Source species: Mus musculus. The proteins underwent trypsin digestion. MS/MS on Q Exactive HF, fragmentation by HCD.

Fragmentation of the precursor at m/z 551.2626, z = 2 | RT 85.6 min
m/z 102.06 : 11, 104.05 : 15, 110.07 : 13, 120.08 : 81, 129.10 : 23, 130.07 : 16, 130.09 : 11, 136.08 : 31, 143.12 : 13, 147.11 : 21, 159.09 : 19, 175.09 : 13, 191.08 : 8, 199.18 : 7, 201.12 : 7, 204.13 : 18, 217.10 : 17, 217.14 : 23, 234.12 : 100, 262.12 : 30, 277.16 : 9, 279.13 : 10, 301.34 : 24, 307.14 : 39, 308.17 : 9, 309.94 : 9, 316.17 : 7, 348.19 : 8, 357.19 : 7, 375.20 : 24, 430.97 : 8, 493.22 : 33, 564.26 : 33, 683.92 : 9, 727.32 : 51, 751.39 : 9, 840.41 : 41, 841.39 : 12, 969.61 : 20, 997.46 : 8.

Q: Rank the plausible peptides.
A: NFLYAWCGK (confidence 99%)

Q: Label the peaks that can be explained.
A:
147.11 y1
204.13 y2
307.14 y3
493.22 y4
564.26 y5
727.32 y6
840.41 y7
262.12 b2
375.20 b3
129.10 y1-H2O
130.09 y1-NH3
357.19 b3-H2O
234.12 a2
277.16 int(LY)
348.19 int(LYA)
120.08 F immonium
136.08 Y immonium
159.09 W immonium